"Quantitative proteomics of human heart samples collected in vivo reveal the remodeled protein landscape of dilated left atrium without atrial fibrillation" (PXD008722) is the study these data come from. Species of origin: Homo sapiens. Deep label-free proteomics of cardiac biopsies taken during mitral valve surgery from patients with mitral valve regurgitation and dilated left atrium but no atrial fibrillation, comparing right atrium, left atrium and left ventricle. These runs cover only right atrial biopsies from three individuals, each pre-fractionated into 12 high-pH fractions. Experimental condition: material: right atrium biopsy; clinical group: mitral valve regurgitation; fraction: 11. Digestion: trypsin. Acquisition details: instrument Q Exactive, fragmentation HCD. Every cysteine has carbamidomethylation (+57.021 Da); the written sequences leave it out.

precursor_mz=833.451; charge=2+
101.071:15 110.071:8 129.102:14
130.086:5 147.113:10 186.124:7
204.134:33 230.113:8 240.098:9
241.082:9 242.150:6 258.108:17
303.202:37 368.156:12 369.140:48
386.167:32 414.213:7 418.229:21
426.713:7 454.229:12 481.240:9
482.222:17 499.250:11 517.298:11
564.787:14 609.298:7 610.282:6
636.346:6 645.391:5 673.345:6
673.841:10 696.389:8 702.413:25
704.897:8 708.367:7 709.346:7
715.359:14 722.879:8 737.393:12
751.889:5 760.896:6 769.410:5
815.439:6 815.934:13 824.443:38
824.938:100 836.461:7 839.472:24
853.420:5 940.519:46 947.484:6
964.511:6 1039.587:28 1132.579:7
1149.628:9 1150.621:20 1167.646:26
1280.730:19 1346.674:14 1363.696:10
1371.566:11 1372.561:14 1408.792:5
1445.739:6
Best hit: QEQIQVTHGKVDVGK
Estimated probability: 0.99
Not ruled out: -
Mods: none | Chemical formula: C71H120N22O24 | Backbone bonds with an ion: 13 of 14 | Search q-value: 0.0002 | Source protein: Titin (TTN, Q8WZ42) | Protein positions: 683-697 | Order not shown by the fragments: Q1-E2
Annotated peaks:
* 101.071 = a1
* 110.071 = imm. H
* 129.102 = y1-H2O
* 130.086 = y1-NH3
* 147.113 = y1
* 186.124 = y2-H2O
* 204.134 = y2
* 230.113 = a2
* 240.098 = b2-H2O
* 241.082 = b2-NH3
* 242.150 = QI internal
* 258.108 = b2
* 303.202 = y3
* 368.156 = b3-H2O
* 369.140 = b3-NH3
* 386.167 = b3
* 418.229 = y4
* 481.240 = b4-H2O
* 482.222 = b4-NH3
* 499.250 = b4
* 517.298 = y5
* 609.298 = b5-H2O
* 610.282 = b5-NH3
* 645.391 = y6
* 673.345 = b12-H2O²⁺
* 673.841 = b12-NH3²⁺
* 696.389 = y13-NH3²⁺
* 702.413 = y7
* 704.897 = y13²⁺
* 708.367 = b6-H2O
* 709.346 = b6-NH3
* 722.879 = b13-H2O²⁺
* 751.889 = b14-NH3²⁺
* 824.443 = precursor-H2O²⁺
* 824.938 = precursor-NH3²⁺
* 839.472 = y8
* 940.519 = y9
* 1039.587 = y10
* 1132.579 = b10-NH3
* 1149.628 = y11-H2O
* 1150.621 = y11-NH3
* 1167.646 = y11
* 1280.730 = y12
* 1346.674 = b12-NH3
* 1363.696 = b12
* 1408.792 = y13
* 1445.739 = b13-NH3